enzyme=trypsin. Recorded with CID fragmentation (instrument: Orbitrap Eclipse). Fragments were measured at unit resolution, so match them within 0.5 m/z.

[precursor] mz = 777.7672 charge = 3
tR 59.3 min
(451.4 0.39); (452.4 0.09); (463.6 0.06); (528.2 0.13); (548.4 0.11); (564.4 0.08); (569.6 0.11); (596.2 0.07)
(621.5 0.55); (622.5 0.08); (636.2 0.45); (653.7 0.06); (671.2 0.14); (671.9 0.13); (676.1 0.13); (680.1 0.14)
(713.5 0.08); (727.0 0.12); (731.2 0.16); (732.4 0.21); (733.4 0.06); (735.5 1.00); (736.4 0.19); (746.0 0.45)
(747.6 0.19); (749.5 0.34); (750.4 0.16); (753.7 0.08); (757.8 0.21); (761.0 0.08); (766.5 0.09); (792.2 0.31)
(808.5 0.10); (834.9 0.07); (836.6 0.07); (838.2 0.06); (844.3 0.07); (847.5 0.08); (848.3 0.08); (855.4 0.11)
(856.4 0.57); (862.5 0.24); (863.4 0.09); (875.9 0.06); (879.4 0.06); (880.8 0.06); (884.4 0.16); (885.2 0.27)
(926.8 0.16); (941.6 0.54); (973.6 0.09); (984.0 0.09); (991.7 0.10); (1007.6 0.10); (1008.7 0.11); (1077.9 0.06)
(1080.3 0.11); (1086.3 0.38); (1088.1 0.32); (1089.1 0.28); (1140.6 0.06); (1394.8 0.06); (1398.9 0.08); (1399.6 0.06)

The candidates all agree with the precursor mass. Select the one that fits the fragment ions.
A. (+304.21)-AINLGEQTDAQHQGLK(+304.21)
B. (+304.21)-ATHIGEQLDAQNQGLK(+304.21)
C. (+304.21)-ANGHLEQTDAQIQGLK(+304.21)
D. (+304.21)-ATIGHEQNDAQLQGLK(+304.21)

Answer: C

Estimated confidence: 0.99
Peak assignments:
451.4: y1
452.4: y1 M+1
564.4: y2
621.5: y3
622.5: y3 M+1
636.2: b9++
671.2: b10++
732.4: y4-NH3
733.4: y4-NH3 M+1
735.5: b11++
749.5: y4
750.4: y4 M+1
792.2: b12++
856.4: b13++
862.5: y5
863.4: y5 M+1
884.4: b14++ or y13-H2O++
973.6: y6-NH3